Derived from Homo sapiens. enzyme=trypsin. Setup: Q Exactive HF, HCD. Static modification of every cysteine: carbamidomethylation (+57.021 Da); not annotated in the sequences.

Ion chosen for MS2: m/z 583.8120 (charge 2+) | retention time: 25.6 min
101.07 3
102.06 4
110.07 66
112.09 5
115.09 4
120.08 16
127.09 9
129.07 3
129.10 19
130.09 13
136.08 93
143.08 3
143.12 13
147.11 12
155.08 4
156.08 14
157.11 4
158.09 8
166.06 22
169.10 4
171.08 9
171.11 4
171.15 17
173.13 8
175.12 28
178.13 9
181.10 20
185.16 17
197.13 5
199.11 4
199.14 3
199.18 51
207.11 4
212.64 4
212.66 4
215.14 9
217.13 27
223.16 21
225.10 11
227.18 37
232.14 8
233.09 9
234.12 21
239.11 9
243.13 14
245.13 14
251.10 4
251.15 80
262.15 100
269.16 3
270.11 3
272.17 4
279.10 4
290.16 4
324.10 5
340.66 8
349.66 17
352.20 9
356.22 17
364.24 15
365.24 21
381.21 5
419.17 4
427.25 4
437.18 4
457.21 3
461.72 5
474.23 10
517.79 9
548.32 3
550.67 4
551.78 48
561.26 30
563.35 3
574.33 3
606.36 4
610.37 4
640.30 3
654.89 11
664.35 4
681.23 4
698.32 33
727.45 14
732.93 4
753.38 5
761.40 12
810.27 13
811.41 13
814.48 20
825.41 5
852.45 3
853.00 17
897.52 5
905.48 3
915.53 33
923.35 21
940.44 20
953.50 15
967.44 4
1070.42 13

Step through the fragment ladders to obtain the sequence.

From precursor m/z 583.8120 and charge 2+, the neutral mass comes to 1165.609 Da.

From a start of water plus a proton (19.018), the y ions read from the C-terminal end:
y1 175.12: +156.10 = R
y2 262.15: +87.03 = S
y4 474.23: +212.08 = a gap that may be D + P (this step gives no order)
y5 561.26: +87.03 = S
y6 698.32: +137.06 = H
y7 811.41: +113.09 = L/I
y8 940.44: +129.03 = E
Last y -> MH+ (whole peptide): 226.18 = perhaps L/I + L/I

b fragments, read from the N-terminus, starting with one proton (1.007):
b2 227.18: +226.17 = perhaps L/I + L/I
b3 356.22: +129.04 = E
b5 606.36: +250.14 = a gap that may be H + L/I (this step gives no order)
b(n) 905.48: +299.12 = a gap of unknown composition
End of the b ladder to MH+ - H2O: 243.13 = a gap that may be D + K, or R + S (this step gives no order)

The steps fix <gap 226.17>ELHS<gap 212.08>SR, where a mass stands for residues that they leave open. Mass does not tell L from I, so L stands for either.

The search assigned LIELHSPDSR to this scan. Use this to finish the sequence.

- LI: calculated 226.168, observed 226.17
- PD: calculated 212.080, observed 212.08
Its calculated mass is 1165.609 Da, and the precursor gives 1165.609.

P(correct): 99%
Interpreted peaks: imm. E = 102.06; imm. H = 110.07; imm. R-NH3 = 112.09; y1-H2O+ = 157.11; y1-NH3+ = 158.09; y1+ = 175.12; a2+ = 199.18; b2+ = 227.18; y2+ = 262.15; y6-H2O++ = 340.66; y6++ = 349.66; b3+ = 356.22; int HSPD = 437.18; y4-NH3+ = 457.21; y8-H2O++ = 461.72; y4+ = 474.23; y5+ = 561.26; b5+ = 606.36; y6+ = 698.32; y7+ = 811.41; b8+ = 905.48; y8+ = 940.44